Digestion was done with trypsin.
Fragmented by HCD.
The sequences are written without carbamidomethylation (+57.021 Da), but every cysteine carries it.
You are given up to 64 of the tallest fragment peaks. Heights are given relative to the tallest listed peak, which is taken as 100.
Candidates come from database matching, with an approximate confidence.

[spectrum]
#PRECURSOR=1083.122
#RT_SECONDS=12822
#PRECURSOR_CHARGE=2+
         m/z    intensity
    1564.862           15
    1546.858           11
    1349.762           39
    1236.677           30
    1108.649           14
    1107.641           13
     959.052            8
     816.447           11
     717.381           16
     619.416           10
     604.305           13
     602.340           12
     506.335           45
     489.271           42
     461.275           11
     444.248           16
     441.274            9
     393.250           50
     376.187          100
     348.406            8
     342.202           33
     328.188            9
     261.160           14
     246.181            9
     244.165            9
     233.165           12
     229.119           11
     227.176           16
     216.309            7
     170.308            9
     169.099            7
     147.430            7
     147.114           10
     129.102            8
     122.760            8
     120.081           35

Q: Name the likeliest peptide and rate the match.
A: LFDLLDVLEFNQVIIFVK (99%)

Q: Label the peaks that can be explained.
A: 120.08 -> imm F, 129.10 -> y1-H2O, 147.11 -> y1, 227.18 -> LL internal, 229.12 -> DL internal, 233.17 -> a2, 246.18 -> y2, 261.16 -> b2, 328.19 -> LDV internal, 342.20 -> DLL internal, 376.19 -> b3, 393.25 -> y3, 441.27 -> LLDV internal, 461.28 -> a4, 489.27 -> b4, 506.34 -> y4, 619.42 -> y5, 717.38 -> b6, 816.45 -> b7, 1546.86 -> y13-NH3

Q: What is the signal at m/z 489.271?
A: The signal at m/z 489.271 corresponds to b4, namely the first 4 residues (LFDL), charge 1+.

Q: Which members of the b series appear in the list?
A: b2, b3, b4, b6 and b7.

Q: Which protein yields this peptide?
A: ATP-dependent RNA helicase DDX39A (DDX39A, O00148), residues 277 to 294.

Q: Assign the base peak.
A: m/z 376.187 is due to b3, that is, the first 3 residues (LFD), charge 1+.